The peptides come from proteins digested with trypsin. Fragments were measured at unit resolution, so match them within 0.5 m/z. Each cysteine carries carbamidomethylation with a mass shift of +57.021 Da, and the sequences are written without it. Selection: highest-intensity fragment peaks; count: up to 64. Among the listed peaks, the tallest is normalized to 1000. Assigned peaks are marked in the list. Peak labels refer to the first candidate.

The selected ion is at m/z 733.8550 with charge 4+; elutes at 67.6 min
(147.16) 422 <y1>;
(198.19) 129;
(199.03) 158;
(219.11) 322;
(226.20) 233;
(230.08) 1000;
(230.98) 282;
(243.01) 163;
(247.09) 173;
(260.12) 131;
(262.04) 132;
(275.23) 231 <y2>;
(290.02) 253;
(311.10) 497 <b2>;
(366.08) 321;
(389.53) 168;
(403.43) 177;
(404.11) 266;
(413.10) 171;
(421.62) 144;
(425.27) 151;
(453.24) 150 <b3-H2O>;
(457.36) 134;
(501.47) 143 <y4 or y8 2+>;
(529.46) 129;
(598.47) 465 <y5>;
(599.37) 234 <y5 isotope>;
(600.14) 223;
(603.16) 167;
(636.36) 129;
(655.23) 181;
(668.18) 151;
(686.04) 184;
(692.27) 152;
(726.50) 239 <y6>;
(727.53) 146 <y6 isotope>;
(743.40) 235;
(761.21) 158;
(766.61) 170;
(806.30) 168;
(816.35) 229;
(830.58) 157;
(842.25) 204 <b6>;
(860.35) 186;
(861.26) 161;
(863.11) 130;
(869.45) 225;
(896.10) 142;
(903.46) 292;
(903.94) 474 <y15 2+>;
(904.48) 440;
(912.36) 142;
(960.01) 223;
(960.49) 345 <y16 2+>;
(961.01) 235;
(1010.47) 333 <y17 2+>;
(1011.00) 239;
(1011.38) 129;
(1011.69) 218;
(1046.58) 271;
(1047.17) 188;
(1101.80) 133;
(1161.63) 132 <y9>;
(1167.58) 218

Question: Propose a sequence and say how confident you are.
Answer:
  YM(ox)CENQATISSKLQTCCDKPLLKK, probability 0.99

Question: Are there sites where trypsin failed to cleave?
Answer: The chain stayed uncut after K12 and K23, which makes 2.

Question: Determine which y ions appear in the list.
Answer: y1, y2, y5, y6, y9, y15, y16 and y17.

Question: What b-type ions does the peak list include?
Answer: b2 and b6.

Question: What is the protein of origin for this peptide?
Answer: Albumin (Alb, P07724), residues 287 to 310.